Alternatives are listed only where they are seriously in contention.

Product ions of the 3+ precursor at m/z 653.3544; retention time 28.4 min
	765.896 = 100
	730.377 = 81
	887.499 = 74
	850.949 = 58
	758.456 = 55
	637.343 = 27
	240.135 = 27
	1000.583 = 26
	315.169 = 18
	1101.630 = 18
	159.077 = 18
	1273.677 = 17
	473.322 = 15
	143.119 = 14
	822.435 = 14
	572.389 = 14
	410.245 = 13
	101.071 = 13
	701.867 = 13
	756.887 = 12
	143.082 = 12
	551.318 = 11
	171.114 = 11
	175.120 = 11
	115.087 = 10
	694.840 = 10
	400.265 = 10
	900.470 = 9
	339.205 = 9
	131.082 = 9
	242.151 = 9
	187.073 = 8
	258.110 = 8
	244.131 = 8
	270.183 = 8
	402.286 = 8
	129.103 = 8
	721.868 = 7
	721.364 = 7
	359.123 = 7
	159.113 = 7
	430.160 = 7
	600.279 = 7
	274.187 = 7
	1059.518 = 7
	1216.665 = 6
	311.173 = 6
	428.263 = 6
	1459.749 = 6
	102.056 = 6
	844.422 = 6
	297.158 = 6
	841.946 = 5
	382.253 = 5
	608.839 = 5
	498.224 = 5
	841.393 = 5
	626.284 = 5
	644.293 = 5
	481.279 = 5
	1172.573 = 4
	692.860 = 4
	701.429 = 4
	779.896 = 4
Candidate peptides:
#1 ASVGLAGEGDTIEGEVAKVR [90%]
Modifications: none
Calculated mass: 1957.0116 Da
Error: +15.2 ppm
Cleavages seen: 18 of 19
Protein: Phosphomethylpyrimidine synthase (SAMN02745219_03344, A0A1M6M6L5)
Residues: 66-85
Precursor neutral mass: 1957.041 Da
Ions assigned: y1+ 175.120, y2+ 274.187, y3+ 402.286, y4+ 473.322, y5+ 572.389, y6+ 701.429, y7+ 758.456, y8+ 887.499, y9+ 1000.583, y10+ 1101.630, y10++ 551.318, y11+ 1216.665, y11++ 608.839, y12+ 1273.677, y12++ 637.343, y13++ 701.867, y14+ 1459.749, y14++ 730.377, y15++ 765.896, y16++ 822.435, y17++ 850.949, b2+ 159.077, b4+ 315.169, y13-H2O++ 692.860, y14-H2O++ 721.364, y14-NH3++ 721.868, y15-H2O++ 756.887, y17-H2O++ 841.946, b3-H2O+ 240.135, b4-H2O+ 297.158, b5-H2O+ 410.245, b6-H2O+ 481.279, a2+ 131.082, internal GL-CO 143.119, internal GL 171.114, internal GE 187.073, internal GLA 242.151, internal SVG 244.131, internal AGE 258.110, internal VGL 270.183, internal GEGD 359.123, imm E 102.056

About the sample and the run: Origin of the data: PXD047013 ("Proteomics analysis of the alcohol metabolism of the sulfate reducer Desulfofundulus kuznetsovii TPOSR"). Sampled organism(s): Desulfofundulus sp. TPOSR. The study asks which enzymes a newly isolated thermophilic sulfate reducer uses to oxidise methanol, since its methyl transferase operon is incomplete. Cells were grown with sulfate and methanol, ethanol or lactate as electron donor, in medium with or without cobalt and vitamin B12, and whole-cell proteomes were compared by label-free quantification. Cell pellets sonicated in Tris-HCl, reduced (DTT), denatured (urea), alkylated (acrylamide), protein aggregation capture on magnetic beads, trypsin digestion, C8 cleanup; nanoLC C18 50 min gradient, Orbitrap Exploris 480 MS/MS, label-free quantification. Enzyme: trypsin. Instrument: Orbitrap Exploris 480 (fragmentation by HCD).